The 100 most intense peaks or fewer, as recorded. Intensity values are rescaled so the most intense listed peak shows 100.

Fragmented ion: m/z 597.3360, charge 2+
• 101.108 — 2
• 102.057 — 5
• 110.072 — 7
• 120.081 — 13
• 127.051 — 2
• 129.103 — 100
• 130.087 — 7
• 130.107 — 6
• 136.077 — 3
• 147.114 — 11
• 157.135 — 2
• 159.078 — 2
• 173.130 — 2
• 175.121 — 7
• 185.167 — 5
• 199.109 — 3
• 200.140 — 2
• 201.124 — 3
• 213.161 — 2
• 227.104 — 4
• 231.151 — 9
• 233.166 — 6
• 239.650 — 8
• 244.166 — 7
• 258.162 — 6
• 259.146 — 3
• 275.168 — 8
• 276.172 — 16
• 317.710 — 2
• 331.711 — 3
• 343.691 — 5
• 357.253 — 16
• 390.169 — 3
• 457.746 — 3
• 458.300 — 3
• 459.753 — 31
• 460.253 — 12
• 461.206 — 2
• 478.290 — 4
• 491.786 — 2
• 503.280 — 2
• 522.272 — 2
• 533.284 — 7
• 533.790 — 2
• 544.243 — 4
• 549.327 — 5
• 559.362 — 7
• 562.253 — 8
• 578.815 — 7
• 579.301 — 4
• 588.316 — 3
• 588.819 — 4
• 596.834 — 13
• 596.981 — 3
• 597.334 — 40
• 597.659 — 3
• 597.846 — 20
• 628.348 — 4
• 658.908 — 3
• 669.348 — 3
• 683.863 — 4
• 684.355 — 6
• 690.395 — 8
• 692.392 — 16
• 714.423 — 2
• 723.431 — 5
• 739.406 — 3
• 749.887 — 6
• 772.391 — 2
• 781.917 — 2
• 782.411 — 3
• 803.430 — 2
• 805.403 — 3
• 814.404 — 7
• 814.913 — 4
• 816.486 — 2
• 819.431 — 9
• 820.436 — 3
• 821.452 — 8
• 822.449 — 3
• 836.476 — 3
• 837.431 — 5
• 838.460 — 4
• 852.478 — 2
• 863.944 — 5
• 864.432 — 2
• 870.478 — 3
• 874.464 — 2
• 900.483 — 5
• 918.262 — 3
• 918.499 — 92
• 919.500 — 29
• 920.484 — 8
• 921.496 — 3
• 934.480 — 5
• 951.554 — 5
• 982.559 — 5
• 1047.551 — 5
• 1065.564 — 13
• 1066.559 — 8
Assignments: 101.108 a1, 102.057 imm E, 120.081 imm F, 129.103 y1-H2O, 130.087 y1-NH3, 130.107 y1-H2O 13C, 136.077 imm Y, 147.114 y1, 199.109 int. TP, 227.104 int. PE, 258.162 b2-H2O, 259.146 b2-NH3, 276.172 b2, 357.253 y3, 390.169 int. PEY, 458.300 y4, 459.753 y8^2, 460.253 y8^2 13C, 461.206 int. PEYA, 533.284 y9^2, 533.790 y9^2 13C, 562.253 int. PEYAT, 588.819 prec-NH3^2, 597.334 prec^2, 692.392 y6, 803.430 y7-H2O, 821.452 y7, 822.449 y7 13C, 837.431 b7, 900.483 y8-H2O, 918.499 y8, 919.500 y8 13C, 934.480 b8, 1047.551 b9, 1065.564 y9, 1066.559 y9 13C
Leading candidate: KFPEYATPIK
Certainty: 99%
Other contenders: nothing close
Elemental formula: C58H88N12O15
Bonds covered: 8 of 9
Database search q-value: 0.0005
Protein match: Ferredoxin-NADP+ reductase (DEACI_2509, A0A8S0VXP4)
Specificity: one end was not made by the enzyme

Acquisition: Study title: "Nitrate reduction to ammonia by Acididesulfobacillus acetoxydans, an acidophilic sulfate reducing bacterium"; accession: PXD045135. Sample organism: Acididesulfobacillus acetoxydans. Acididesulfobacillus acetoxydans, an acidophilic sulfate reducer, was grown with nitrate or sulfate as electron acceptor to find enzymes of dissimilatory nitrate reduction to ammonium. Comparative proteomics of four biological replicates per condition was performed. Experimental condition: strain: DSM 29876; material: cells; medium: anoxic basal medium with glycerol and yeast extract; time: mid-exponential phase; treatment: nitrate as electron acceptor (20 mM nitrate). Protease for the digest: trypsin. Measured on Orbitrap Exploris 480 (HCD).